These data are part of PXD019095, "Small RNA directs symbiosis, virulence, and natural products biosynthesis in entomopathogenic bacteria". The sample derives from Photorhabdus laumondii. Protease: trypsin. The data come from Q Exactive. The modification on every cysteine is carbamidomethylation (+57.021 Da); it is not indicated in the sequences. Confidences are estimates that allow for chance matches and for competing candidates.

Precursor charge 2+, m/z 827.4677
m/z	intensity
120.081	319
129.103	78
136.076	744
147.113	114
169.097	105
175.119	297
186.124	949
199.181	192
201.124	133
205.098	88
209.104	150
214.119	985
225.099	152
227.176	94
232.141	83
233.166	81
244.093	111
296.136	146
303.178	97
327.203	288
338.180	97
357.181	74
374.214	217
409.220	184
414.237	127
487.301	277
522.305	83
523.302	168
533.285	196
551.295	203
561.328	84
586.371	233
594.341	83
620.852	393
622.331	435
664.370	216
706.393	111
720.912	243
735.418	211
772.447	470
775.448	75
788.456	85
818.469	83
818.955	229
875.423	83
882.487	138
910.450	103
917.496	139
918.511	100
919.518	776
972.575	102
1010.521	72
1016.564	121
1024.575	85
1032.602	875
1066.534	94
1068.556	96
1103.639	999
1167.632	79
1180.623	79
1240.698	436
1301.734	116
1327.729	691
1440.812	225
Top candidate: NVLSHALFWVLAQR
Conf.: confident, 99%
Modified residues: none; Formula: C78H120N22O18; Error: +3.5 ppm; Share of listed intensity explained: 78%; Protein: Formyltetrahydrofolate deformylase (purU, A0A6L9JV61); Residues: 258-271; Taxon: Photorhabdus laumondii; Precursor neutral mass: 1652.921 Da; Order not fixed by the main ion series: N1-V2
Annotated peaks: imm. F 120.081; y1 175.119; a2 186.124; internal LS 201.124; internal HA 209.104; b2 214.119; internal SH 225.099; internal SHA 296.136; y2 303.178; b3 327.203; internal LSH 338.180; y3 374.214; internal LSHA 409.220; b4 414.237; y4 487.301; a5 523.302; b5-H2O 533.285; b5 551.295; y5 586.371; a6 594.341; y10^2 620.852; b6 622.331; y11^2 664.370; y12^2 720.912; b7 735.418; y6 772.447; parent-H2O^2 818.469; parent-NH3^2 818.955; b8 882.487; y7 919.518; y8 1032.602; b9 1068.556; y9 1103.639; b10 1167.632; y10 1240.698; y11 1327.729; y12 1440.812